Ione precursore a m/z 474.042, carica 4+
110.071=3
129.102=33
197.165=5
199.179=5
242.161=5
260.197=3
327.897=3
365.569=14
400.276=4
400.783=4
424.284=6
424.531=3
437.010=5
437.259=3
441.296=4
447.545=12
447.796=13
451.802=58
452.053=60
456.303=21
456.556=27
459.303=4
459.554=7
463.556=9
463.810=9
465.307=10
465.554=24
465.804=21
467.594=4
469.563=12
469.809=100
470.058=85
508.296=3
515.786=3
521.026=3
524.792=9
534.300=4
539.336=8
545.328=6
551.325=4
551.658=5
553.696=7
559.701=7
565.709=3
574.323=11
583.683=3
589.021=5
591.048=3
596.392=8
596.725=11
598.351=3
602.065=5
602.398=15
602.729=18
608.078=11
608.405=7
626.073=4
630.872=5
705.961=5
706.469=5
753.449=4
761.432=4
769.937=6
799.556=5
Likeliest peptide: KIINTKKLSARDHQKL (strong)
Molecular formula: C83H149N27O23
Calculated monoisotopic mass: 1892.1320 Da
Explained intensity: 7%
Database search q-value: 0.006
Measured neutral mass: 1892.139 Da
Annotation:
mz,ion
110.071,imm(H)
260.197,y2
508.296,y4-NH3
534.300,y9^2+
545.328,b14^3+
551.325,y14^3+
551.658,y14^3+ iso1
589.021,y15^3+
598.351,y10^2+
753.449,b13^2+
761.432,y13-NH3^2+
769.937,y13^2+

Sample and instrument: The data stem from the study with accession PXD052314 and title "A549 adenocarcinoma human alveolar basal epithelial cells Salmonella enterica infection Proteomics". Species listed for the study: Escherichia coli and Homo sapiens. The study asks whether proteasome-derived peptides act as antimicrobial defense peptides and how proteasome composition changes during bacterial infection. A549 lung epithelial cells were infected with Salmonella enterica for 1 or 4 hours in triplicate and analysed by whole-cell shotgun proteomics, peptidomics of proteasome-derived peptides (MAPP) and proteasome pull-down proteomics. A549 cells infected with Salmonella enterica; MAPP proteasome-peptide isolation, proteasome pull-down and whole-cell extract; trypsin digestion for shotgun; label-free LC-MS/MS on Orbitrap Exploris 480. The sample: strain: A549; material: cells. The peptides were not produced by a protease digestion step. The measurements used Orbitrap Exploris 480 as the mass spectrometer and HCD for fragmentation.